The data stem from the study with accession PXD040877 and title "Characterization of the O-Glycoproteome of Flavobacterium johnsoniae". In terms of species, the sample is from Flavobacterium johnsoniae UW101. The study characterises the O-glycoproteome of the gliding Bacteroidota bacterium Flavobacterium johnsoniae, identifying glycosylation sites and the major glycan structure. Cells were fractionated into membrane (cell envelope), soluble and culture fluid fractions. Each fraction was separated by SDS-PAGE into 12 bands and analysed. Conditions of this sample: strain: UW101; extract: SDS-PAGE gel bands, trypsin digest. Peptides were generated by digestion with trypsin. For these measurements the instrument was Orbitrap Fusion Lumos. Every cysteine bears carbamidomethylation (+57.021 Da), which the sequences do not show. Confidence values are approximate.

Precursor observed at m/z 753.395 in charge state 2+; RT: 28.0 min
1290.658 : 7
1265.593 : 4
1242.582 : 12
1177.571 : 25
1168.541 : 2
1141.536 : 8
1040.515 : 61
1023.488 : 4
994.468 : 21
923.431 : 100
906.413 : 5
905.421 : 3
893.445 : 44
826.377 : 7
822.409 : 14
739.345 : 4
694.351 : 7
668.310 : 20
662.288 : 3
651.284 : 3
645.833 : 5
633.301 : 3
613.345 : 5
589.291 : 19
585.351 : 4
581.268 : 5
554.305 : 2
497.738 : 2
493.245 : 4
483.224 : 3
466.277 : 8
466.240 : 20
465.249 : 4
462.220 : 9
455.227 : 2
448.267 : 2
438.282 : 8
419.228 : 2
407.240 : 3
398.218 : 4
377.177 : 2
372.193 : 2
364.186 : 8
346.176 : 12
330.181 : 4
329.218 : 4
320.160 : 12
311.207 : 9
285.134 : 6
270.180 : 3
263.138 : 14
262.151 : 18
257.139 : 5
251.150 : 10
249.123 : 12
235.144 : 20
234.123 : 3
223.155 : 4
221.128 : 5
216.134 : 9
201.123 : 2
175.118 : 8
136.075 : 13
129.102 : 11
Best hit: SKLHFAQLDYQR - confident, 99%
Elemental formula: C68H104N20O19 | Monoisotopic mass: 1504.7787 Da | Share of listed intensity explained: 47% | Observed mass: 1504.775 Da
Peak labels:
mz,ion
1040.515,y_8
893.445,y_7
1177.571,y_9
466.240,y_3
589.291,y_9^2+
822.409,y_6
136.075,imm. Y
251.150,internal-LH
216.134,b_2
311.207,b_3-H2O
438.282,a_4
175.118,y_1
466.277,b_4
694.351,y_5
1290.658,y_10
285.134,internal-HF
613.345,b_5
257.139,internal-HF-CO
581.268,y_4
645.833,y_10^2+
329.218,b_3
398.218,internal-LHF
223.155,internal-LH-CO
585.351,a_5
1023.488,y_8-NH3
448.267,b_4-H2O
Probable second peptide in the scan: YVTFAPSAPGHDSR/2 at m/z 752.86, with y_2 262.151, b_2 263.138, b_3 364.186, y_3 377.177, y_6 668.310, y_7 739.345, y_8 826.377, y_9 923.431, y_10 994.468, y_11 1141.536, y_12 1242.582